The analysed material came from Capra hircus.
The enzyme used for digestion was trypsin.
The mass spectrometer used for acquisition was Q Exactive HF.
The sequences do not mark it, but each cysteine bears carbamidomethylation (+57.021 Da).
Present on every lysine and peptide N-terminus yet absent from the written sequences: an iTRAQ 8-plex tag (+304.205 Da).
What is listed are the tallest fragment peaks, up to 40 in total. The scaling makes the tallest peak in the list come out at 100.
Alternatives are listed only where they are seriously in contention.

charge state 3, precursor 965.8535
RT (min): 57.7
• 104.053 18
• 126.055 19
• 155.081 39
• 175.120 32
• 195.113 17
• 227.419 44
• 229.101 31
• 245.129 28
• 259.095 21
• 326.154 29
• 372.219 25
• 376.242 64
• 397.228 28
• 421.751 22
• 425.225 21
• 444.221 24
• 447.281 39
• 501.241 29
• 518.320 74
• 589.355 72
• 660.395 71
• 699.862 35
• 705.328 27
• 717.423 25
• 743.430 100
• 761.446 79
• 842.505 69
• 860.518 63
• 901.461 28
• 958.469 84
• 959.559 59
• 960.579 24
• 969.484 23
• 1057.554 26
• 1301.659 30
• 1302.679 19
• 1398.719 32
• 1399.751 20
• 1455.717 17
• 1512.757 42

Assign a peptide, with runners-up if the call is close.
AAAAATVVPPMVGGPPFVGPVGFGPGDR
Estimated probability: 99%

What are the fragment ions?
b6-H2O (743.430), y10 (958.469), b6 (761.446), b3 (518.320), b4 (589.355), b5 (660.395), b7-H2O (842.505), b1 (376.242), b7 (860.518), y16 (1512.757), b2 (447.281), GP internal (155.081), y14++ (699.862), y14 (1398.719), y1 (175.120), PM internal (229.101), y13 (1301.659), PPM internal (326.154), y5 (501.241), PF internal (245.129), y9 (901.461), y7 (705.328), y11 (1057.554), y4 (444.221), imm M (104.053), y15 (1455.717), PP internal (195.113)

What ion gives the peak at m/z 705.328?
The ion at m/z 705.328 is y7, corresponding to the last 7 residues (GFGPGDR), charge 1+.

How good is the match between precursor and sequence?
Error -1.1 ppm vs. calculated m/z 965.8546.